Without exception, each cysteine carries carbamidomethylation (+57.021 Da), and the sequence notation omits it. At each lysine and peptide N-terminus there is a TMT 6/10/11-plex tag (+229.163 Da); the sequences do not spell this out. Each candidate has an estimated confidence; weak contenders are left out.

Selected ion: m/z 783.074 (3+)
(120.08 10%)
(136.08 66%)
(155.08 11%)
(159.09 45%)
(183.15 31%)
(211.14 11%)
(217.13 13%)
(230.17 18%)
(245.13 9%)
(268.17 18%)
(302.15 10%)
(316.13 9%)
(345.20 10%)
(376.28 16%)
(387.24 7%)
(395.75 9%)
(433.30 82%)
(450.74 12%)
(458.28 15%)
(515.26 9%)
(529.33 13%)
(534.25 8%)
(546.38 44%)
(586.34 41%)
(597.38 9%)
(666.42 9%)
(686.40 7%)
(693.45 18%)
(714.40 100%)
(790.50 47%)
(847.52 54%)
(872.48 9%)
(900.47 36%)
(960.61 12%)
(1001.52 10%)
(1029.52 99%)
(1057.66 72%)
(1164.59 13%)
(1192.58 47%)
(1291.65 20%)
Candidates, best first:
1. WVPFAAVAAANCVNIPMMR, 60%
Precursor neutral mass: 2346.200 Da
Fragment ions: 159.09: Imm-W, 230.17: intact tag, 120.08: Imm-F, 534.25: y4
Likely co-fragmented peptide: DIQQWEYVPLGPFLGK [z=3] - 376.28: y1, 433.30: y2, 458.28: b2, 546.38: y3, 586.34: b3, 693.45: y4, 714.40: b4, 790.50: y5, 847.52: y6, 900.47: b5, 960.61: y7, 1029.52: b6, 1057.66: y8, 1192.58: b7, 1291.65: b8

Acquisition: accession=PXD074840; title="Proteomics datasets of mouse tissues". The sample was taken from Mus musculus. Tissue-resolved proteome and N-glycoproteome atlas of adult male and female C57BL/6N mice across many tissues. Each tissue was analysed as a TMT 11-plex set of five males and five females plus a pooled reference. Experimental condition: strain: C57BL/6N; sex: male and female mixed in TMT set. Protease for the digest: trypsin. The measurements used Orbitrap Exploris 240 as the mass spectrometer and HCD for fragmentation.